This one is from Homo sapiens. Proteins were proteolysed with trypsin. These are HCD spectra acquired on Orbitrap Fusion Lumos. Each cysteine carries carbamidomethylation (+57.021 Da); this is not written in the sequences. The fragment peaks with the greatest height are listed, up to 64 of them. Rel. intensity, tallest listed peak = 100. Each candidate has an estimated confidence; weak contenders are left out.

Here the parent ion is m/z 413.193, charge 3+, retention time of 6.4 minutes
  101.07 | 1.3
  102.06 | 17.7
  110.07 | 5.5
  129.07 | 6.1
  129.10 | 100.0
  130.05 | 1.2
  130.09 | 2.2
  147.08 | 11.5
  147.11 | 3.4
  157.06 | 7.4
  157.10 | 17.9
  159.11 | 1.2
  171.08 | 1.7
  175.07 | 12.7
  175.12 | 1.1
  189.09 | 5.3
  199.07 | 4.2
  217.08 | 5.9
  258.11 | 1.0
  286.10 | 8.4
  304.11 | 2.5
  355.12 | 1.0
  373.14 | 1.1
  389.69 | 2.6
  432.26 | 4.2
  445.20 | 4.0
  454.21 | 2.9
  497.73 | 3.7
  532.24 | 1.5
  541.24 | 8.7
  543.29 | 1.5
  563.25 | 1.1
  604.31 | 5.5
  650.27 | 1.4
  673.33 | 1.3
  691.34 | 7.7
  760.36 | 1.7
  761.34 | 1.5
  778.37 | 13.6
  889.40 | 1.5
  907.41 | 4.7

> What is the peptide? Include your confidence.
GVSSESSGDREK, 99%

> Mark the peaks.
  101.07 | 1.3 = ?
  102.06 | 17.7 = Imm-E
  110.07 | 5.5 = ?
  129.07 | 6.1 = ?
  129.10 | 100.0 = a2+
  130.05 | 1.2 = ?
  130.09 | 2.2 = y1-NH3+
  147.08 | 11.5 = SS-CO internal
  147.11 | 3.4 = y1+
  157.06 | 7.4 = SS-H2O internal
  157.10 | 17.9 = b2+
  159.11 | 1.2 = ?
  171.08 | 1.7 = ?
  175.07 | 12.7 = SS internal
  175.12 | 1.1 = ?
  189.09 | 5.3 = SE-CO internal
  199.07 | 4.2 = SE-H2O internal
  217.08 | 5.9 = SE internal
  258.11 | 1.0 = ?
  286.10 | 8.4 = SSE-H2O internal
  304.11 | 2.5 = SSE internal
  355.12 | 1.0 = ?
  373.14 | 1.1 = ?
  389.69 | 2.6 = y7++
  432.26 | 4.2 = y3+
  445.20 | 4.0 = y8-H2O++
  454.21 | 2.9 = y8++
  497.73 | 3.7 = y9++
  532.24 | 1.5 = y10-H2O++
  541.24 | 8.7 = y10++
  543.29 | 1.5 = ?
  563.25 | 1.1 = ?
  604.31 | 5.5 = y5+
  650.27 | 1.4 = ?
  673.33 | 1.3 = y6-H2O+
  691.34 | 7.7 = y6+
  760.36 | 1.7 = y7-H2O+
  761.34 | 1.5 = y7-NH3+
  778.37 | 13.6 = y7+
  889.40 | 1.5 = y8-H2O+
  907.41 | 4.7 = y8+

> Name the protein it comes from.
Splicing factor 3B subunit 2 (SF3B2, Q13435), residues 341 to 352.

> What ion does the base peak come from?
The peak at m/z 129.10 is assigned to a2+, which represents the first 2 residues (GV), charge 1+, minus CO.

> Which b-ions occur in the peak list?
b2.